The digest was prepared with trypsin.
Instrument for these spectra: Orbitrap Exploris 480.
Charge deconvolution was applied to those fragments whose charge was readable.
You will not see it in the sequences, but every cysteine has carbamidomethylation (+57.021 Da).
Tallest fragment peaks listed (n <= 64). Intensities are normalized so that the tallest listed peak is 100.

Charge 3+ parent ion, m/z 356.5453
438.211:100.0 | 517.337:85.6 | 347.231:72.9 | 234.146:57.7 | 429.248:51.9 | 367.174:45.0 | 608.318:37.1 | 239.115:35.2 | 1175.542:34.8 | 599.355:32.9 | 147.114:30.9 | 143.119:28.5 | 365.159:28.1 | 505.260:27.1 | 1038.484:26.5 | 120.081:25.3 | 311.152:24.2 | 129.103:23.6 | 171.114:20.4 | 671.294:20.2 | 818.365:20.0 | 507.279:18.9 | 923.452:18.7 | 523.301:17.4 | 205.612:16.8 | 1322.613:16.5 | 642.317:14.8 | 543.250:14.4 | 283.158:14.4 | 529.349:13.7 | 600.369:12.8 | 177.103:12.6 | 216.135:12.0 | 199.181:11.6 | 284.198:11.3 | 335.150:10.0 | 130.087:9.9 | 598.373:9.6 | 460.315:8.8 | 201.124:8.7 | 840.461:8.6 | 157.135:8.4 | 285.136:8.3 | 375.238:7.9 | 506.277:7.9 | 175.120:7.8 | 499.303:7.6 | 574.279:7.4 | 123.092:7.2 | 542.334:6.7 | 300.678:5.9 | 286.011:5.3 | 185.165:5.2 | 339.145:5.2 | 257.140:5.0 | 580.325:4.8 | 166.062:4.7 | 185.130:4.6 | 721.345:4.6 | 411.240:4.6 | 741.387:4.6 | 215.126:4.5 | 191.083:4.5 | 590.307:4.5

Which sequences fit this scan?
1. THQALGILSK: 99%

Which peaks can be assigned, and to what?
y1-H2O+ at 129.10, y1-NH3+ at 130.09, int(LG-CO) at 143.12, y1+ at 147.11, int(AL-CO) at 157.14, int(LG) at 171.11, int(AL) at 185.13, int(LS) at 201.12, y2-H2O+ at 216.14, y2+ at 234.15, b2+ at 239.12, int(LGI) at 284.20, y3+ at 347.23, b3+ at 367.17, b4+ at 438.21, y4+ at 460.32, y5+ at 517.34, a6+ at 580.33, b6-H2O+ at 590.31, b6+ at 608.32

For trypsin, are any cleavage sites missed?
No site was missed.

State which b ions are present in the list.
b2, b3, b4 and b6.

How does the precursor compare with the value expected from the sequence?
The calculated m/z comes out at 356.5451, for an error of +0.5 ppm.

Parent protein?
Lamina-associated polypeptide 2, isoform alpha (TMPO, P42166), residues 611 to 620.